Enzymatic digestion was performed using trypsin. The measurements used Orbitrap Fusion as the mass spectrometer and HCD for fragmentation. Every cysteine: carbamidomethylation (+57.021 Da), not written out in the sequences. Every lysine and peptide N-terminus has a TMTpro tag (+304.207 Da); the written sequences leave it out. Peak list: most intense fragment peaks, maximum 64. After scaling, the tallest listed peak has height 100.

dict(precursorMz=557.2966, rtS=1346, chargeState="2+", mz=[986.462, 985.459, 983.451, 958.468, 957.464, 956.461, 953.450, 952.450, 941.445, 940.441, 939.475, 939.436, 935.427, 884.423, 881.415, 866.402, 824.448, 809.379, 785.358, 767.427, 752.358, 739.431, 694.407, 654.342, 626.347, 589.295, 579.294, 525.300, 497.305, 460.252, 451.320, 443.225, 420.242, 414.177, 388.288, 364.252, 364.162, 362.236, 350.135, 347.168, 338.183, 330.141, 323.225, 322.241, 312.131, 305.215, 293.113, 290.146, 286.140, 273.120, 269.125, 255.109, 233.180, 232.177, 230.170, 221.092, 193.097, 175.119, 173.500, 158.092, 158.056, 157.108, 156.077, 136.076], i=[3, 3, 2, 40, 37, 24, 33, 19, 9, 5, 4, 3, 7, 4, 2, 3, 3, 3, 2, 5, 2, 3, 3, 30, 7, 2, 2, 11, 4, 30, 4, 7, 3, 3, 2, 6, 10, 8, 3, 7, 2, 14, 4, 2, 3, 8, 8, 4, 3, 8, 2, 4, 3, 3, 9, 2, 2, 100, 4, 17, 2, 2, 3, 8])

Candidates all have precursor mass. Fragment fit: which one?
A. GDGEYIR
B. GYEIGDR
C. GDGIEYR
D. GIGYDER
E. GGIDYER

Answer: B, GYEIGDR.

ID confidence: firm
Fragment assignments:
y1 175.119
b3 654.342
y4 460.252
y1-NH3 158.092
y3-NH3 330.141
b2 525.300
int(YE) 293.113
b1 362.236
Y immonium 136.076
y2-NH3 273.120
tag ion 305.215
y4-NH3 443.225
y3 347.168
a3 626.347
b4 767.427
a2 497.305
b6 939.475
y2 290.146
b5 824.448
int(IGD) 286.140
a4 739.431
y5 589.295
y6 752.358
y1-H2O 157.108